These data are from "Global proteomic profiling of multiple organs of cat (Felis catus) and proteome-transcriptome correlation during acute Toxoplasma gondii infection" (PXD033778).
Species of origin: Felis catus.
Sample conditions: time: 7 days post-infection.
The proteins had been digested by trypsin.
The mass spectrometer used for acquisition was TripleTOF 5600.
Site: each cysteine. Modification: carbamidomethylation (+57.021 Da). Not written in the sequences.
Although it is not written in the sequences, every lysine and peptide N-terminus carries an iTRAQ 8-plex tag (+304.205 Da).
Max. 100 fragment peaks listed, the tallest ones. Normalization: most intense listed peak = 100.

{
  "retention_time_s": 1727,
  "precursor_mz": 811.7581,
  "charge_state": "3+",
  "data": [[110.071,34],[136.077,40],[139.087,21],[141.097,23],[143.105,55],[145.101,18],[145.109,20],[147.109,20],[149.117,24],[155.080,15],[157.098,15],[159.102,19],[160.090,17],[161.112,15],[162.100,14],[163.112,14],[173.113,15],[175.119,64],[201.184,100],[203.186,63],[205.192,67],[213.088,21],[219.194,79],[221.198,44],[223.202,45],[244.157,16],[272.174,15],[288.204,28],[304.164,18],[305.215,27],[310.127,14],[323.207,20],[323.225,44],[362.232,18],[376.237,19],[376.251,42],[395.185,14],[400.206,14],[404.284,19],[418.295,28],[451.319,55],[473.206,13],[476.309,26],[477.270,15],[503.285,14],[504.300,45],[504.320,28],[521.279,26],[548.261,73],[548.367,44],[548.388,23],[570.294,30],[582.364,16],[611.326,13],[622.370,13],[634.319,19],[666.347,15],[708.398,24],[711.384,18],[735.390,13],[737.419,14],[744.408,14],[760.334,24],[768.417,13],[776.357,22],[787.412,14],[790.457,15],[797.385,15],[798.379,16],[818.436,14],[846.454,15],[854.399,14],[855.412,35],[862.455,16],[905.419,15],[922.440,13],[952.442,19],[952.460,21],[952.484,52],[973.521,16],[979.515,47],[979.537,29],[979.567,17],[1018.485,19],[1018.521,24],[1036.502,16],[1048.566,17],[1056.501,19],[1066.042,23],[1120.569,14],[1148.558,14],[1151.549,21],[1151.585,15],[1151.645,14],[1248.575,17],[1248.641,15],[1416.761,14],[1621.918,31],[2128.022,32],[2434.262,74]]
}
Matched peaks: 175.119 y1 +R, 548.261 y4 +MNQ, 776.357 y6 +ID, 905.419 y7 +E, 1018.485 y8 +L, 1248.575 y10 +TE, 521.279 b2 +TD, 708.398 b7(2+), 1066.042 b13(2+), 503.285 b2-H2O
What it could be: {"TDKTMTELEIDMNQR": "90%"}
Molecular formula: C87[13C]14H173N27[15N]2O35S2; Calculated mass: 2432.2501 Da; Matched intensity: 12%; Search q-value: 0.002; Protein: Triosephosphate isomerase (USP5, A0ABI7XRR2); Location: 322-336; Measured neutral mass: 2432.252 Da; Residues whose order the peaks leave open: T1-D2, K3-M5, T6-E7, I10-D11, M12-N13